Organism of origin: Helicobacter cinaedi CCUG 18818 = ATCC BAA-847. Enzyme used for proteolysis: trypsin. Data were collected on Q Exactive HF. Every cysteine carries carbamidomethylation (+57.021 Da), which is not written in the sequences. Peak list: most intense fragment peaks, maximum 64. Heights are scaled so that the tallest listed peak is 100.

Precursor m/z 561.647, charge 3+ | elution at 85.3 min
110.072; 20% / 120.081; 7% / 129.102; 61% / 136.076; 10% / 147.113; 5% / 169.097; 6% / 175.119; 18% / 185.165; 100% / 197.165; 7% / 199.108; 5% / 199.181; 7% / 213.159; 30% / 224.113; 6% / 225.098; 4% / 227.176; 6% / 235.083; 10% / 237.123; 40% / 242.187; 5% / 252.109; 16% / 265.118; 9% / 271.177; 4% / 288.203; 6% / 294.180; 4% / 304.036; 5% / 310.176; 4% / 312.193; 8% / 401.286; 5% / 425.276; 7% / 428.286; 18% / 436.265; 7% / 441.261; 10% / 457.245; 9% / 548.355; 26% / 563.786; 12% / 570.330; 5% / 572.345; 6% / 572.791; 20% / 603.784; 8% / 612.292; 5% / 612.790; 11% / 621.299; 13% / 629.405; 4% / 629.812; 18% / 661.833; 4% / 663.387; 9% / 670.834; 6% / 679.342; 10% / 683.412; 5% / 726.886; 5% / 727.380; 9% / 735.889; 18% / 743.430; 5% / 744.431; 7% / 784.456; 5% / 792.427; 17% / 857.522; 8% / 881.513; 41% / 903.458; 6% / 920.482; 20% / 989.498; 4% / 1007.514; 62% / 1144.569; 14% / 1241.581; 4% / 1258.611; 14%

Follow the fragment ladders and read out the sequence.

The precursor is at m/z 561.647, its charge is 3+, and its neutral mass is 1681.919 Da.

The y-ion series, read from the C-terminus, with a start of 19.018 (water plus a proton):
y1 175.119: +156.101 = R
y2 288.203: +113.084 = L/I
y3 401.286: +113.083 = L/I
y4 548.355: +147.069 = F
y5 663.387: +115.032 = D
y6 792.427: +129.040 = E
y7 920.482: +128.055 = Q
y8 1007.514: +87.032 = S
y9 1144.569: +137.055 = H
y10 1258.611: +114.042 = N
MH+ minus the last y ion: 424.32 = an unassigned stretch

From these steps alone: <gap 424.32>NHSQEDFLLR. Read L as L or I.

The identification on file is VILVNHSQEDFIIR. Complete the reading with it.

VILV weighs 424.305, for the gap of 424.32.
Calculated mass 1681.915 Da; observed 1681.919 Da.

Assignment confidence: 0.99
Identified fragments: 110.072 imm. H | 120.081 imm. F | 175.119 y1 | 185.165 a2 | 199.181 int. IL-CO | 213.159 b2 | 224.113 int. NH-CO | 225.098 int. HS | 227.176 int. IL | 252.109 int. NH | 271.177 y2-NH3 | 288.203 y2 | 401.286 y3 | 548.355 y4 | 563.786 y9-H2O 2+ | 572.791 y9 2+ | 621.299 y10-NH3 2+ | 629.812 y10 2+ | 663.387 y5 | 670.834 y11-NH3 2+ | 679.342 y11 2+ | 726.886 y12-H2O 2+ | 727.380 y12-NH3 2+ | 735.889 y12 2+ | 792.427 y6 | 903.458 y7-NH3 | 920.482 y7 | 989.498 y8-H2O | 1007.514 y8 | 1144.569 y9 | 1241.581 y10-NH3 | 1258.611 y10
Another precursor seems to contribute: KIPTLIFYK (2+), giving 147.113 y1 | 242.187 b2 | 310.176 y2 | 457.245 y3 | 570.330 y4 | 683.412 y5 | 784.456 y6 | 881.513 y7